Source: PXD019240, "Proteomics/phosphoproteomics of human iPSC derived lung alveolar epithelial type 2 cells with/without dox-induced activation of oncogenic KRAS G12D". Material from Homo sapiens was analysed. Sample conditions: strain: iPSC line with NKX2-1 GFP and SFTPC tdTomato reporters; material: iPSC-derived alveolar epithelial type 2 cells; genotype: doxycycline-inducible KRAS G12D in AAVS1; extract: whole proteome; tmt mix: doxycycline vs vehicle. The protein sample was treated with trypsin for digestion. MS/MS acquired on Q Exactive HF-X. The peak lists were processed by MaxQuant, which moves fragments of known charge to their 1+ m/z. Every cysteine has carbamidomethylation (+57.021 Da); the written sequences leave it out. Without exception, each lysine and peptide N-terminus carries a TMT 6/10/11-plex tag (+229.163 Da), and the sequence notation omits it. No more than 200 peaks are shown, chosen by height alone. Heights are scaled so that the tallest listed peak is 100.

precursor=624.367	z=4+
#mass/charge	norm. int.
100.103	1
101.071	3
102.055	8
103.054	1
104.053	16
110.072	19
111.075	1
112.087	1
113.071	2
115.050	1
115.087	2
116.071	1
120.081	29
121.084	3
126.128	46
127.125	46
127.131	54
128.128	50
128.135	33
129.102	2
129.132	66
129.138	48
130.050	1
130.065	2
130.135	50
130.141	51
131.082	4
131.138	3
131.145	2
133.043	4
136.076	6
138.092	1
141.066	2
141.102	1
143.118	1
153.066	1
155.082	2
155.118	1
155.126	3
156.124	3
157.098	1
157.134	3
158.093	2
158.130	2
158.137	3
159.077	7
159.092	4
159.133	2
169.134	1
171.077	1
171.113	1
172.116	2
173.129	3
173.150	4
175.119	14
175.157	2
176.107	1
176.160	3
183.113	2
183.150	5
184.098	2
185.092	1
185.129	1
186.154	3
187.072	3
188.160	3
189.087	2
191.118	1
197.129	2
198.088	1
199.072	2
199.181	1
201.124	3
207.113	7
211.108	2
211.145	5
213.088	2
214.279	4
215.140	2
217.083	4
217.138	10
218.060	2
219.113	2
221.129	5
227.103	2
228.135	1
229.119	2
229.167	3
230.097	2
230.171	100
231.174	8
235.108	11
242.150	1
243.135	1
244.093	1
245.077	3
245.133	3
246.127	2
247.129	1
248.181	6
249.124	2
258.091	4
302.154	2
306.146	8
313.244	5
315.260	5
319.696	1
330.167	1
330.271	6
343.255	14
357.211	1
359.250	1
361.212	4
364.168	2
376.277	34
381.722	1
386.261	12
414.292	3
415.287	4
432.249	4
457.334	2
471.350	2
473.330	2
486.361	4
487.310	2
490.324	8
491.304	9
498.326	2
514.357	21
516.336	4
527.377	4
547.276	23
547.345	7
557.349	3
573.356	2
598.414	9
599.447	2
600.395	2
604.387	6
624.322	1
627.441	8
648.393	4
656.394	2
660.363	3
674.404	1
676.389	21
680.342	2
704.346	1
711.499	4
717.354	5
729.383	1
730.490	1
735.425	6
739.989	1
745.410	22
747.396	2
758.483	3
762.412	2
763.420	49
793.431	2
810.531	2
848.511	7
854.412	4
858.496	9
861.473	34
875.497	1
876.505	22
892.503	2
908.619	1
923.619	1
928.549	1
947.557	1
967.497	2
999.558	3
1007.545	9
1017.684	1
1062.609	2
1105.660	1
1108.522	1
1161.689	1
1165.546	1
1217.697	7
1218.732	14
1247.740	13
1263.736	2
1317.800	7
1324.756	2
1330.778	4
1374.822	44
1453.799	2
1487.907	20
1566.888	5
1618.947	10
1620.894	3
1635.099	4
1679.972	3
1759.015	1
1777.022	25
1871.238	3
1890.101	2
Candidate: IFGESIMIGVKPCIDK (99%)
Mods: only the fixed ones
Formula: C105[13C]12H195N22[15N]3O29S2
Bonds covered: 14 of 15
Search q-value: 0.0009
Stretches of unproven order: P12-C13
Annotated peaks:
  376.28 y1
  491.30 y2
  604.39 y3
  861.47 y5
  1218.73 y6
  1317.80 y7
  1374.82 y8
  1487.91 y9
  1618.95 y10
  343.26 b1
  490.32 b2
  547.35 b3
  676.39 b4
  763.42 b5
  876.51 b6
  1007.55 b7
  359.25 y1-NH3
  747.40 y4-NH3
  745.41 b5-H2O
  858.50 b6-H2O
  315.26 a1
  648.39 a4
  735.43 a5
  848.51 a6
  129.10 int. GV-CO
  143.12 int. IG-CO
  157.10 int. GV
  159.08 int. GE-CO
  171.11 int. IG
  173.13 int. SI-CO
  183.11 int. SI-H2O
  187.07 int. GE
  189.09 int. ES-CO
  199.07 int. ES-H2O
  201.12 int. SI
  217.08 int. ES
  217.14 int. IM-CO
  229.12 int. ID
  230.10 int. PC-CO
  245.13 int. IM
  258.09 int. PC
  302.15 int. MIG
  330.17 int. ESI
  457.33 int. VK
  514.36 int. GVK
  627.44 int. IGVK
  102.06 imm. E
  104.05 imm. M
  120.08 imm. F
  133.04 imm. C(cam)
  230.17 intact tag
  126.13 reporter ion
  127.13 reporter ion
  127.13 reporter ion
  128.13 reporter ion
  128.14 reporter ion
  129.13 reporter ion
  129.14 reporter ion
  130.14 reporter ion
  130.14 reporter ion
  131.14 reporter ion
  131.15 reporter ion
  121.08 imm. F 13C
  231.17 intact tag 13C